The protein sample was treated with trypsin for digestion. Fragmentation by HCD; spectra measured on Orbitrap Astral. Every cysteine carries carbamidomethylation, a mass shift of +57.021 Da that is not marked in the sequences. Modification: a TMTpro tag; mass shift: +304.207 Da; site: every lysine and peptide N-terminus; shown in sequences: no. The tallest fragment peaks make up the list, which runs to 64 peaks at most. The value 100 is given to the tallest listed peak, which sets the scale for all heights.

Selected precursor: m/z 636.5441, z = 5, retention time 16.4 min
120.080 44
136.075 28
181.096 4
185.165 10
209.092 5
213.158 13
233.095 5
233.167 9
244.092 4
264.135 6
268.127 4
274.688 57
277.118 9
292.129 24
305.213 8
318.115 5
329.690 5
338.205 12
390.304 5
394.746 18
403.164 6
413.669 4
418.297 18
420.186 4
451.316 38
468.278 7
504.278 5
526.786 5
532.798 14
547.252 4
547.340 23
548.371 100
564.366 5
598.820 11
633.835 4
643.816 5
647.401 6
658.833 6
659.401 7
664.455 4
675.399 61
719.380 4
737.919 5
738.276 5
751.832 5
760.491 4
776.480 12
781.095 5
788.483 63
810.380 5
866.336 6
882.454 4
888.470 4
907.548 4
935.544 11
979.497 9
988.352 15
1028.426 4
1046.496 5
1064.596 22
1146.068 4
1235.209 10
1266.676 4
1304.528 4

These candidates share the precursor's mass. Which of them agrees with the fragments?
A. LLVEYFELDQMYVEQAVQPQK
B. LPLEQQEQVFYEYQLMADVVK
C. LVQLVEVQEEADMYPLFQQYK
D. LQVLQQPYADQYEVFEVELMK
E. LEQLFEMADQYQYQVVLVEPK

The answer is E, LEQLFEMADQYQYQVVLVEPK. Series b and y, matched ions: 2 for A, 2 for B, 2 for C, 2 for D and 11 for E.

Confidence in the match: secure
Fragment matches:
120.080  immonium F
136.075  immonium Y
185.165  int(VL-CO)
213.158  int(VL)
244.092  int(DQ)
264.135  int(QY-CO)
274.688  y2^2
277.118  int(FE)
292.129  int(QY)
305.213  whole tag
390.304  a1
418.297  b1
420.186  int(QYQ)
451.316  y1
547.340  b2
548.371  y2
647.401  a3
659.401  y3-H2O
675.399  b3
760.491  a4
776.480  y4
788.483  b4
935.544  b5
1064.596  b6
1266.676  b8